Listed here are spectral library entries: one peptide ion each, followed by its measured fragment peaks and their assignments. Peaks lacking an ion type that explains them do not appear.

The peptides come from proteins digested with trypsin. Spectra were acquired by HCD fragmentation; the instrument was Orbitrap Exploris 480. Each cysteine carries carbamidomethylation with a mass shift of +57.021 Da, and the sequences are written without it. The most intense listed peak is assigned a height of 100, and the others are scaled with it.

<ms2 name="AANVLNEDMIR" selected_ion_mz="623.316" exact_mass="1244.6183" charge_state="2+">
<mz>890.438 777.355 257.125 186.124 143.081 989.508 328.198 419.243 663.311 356.193 175.119 115.086 534.270 1103.550 186.087 214.119 760.324 873.417 285.156 288.202 359.120 645.299 327.202 1086.520 872.428 469.277 490.158 244.094 472.202 229.130 228.135 517.245 402.218 759.341 271.177 441.281 398.241</mz>
<intensity>100 72 50 25 22 21 20 16 15 15 15 13 13 11 9 8 6 5 5 3 3 3 2 2 2 2 2 2 2 2 1 1 1 1 1 1 1</intensity>
<assignment>"y7" "y6" "b3" "NV-CO internal" "b2" "y8" "a4" "y3" "y5" "b4" "y1" "a2" "y4" "y9" "AN internal" "NV internal" "y6-NH3" "y7-NH3" "ANV internal" "y2" "NED internal" "y5-H2O" "NVL internal" "y9-NH3" "y7-H2O" "b5" "NEDM internal" "NE internal" "LNED internal" "a3" "LN internal" "y4-NH3" "y3-NH3" "y6-H2O" "y2-NH3" "a5" "ANVL internal"</assignment>
</ms2>
Confidence in the match: 0.99

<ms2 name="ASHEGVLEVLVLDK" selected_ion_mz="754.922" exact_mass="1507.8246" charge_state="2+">
<mz>110.071 147.113 185.165 922.463 1084.661 262.140 375.224 129.102 296.136 675.885 823.395 1213.704 1035.547 425.178 581.268 213.160 928.571 278.125 130.086 474.293 482.199 187.071 267.109 587.377 1134.616 694.351 904.449 243.134 239.114 686.445 553.272 815.490 397.183 225.099 342.202 159.076 461.736</mz>
<intensity>100 61 58 56 54 54 54 52 51 42 40 38 38 36 35 34 30 29 27 27 22 21 21 20 18 17 16 14 14 13 13 12 12 12 12 12 11</intensity>
<assignment>"H immonium" "y1" "VL-CO internal" "b9" "y10" "y2" "y3" "y1-H2O" "b3" "y12^2+" "b8" "y11" "b10" "b4" "b6" "VL internal" "y8" "b3-H2O" "y1-NH3" "y4" "b5" "EG internal" "HE internal" "y5" "b11" "b7" "b9-H2O" "LE internal" "HE-CO internal" "y6" "a6" "y7" "a4" "SH internal" "VLE internal" "b2" "b9^2+"</assignment>
</ms2>
Confidence in the match: 0.99

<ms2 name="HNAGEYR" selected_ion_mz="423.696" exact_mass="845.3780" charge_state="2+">
<mz>110.071 709.326 595.283 338.182 252.110 692.299 175.119 524.246 235.083 321.156 158.092 415.183 136.076 305.136 509.210 186.087 224.114 112.087 507.219 372.153 578.258 258.108 306.120 414.690 492.182 481.214 323.146</mz>
<intensity>100 46 24 18 13 9 8 6 6 6 5 5 4 3 3 3 2 2 2 2 1 1 1 1 1 1 1</intensity>
<assignment>"H immonium" "y6" "y5" "y2" "b2" "y6-NH3" "y1" "y4" "b2-NH3" "y2-NH3" "y1-NH3" "p-NH3^2+" "Y immonium" "b3-H2O" "b5" "NA internal" "a2" "R-NH3 immonium" "y4-NH3" "NAGE internal" "y5-NH3" "AGE internal" "b3-NH3" "p-H2O^2+" "b5-NH3" "a5" "b3"</assignment>
</ms2>
Confidence in the match: 0.99

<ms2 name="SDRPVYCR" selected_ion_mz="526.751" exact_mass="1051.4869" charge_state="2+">
<mz>694.333 425.721 359.167 175.119 718.352 417.208 112.087 555.288 498.213 347.671 318.123 518.239 690.356 203.067 175.071 597.281 342.140 331.172 517.745 133.043 878.383 850.385 481.186 136.076 158.092 677.308 833.409 169.134 335.151 474.720 157.108 324.101 197.129 456.221 483.234 948.429 439.193 353.229 516.290</mz>
<intensity>100 74 34 22 19 16 14 13 13 12 11 11 10 10 8 8 8 8 7 7 7 7 7 7 7 6 6 4 4 4 4 3 3 2 2 2 2 2 2</intensity>
<assignment>"y5" "y6^2+" "b3" "y1" "b6" "y6-NH3^2+" "R-NH3 immonium" "b5" "y3" "y5^2+" "y2-NH3" "p-NH3^2+" "a6" "b2" "a2" "y4" "b3-NH3" "a3" "p-H2O^2+" "C(cam) immonium" "b7" "a7" "y3-NH3" "Y immonium" "y1-NH3" "y5-NH3" "y6-NH3" "PV-CO internal" "y2" "y7-NH3^2+" "y1-H2O" "YC internal" "PV internal" "b4" "y7^2+" "y7-NH3" "b4-NH3" "RPV internal" "RPVY internal"</assignment>
</ms2>
Confidence in the match: 0.99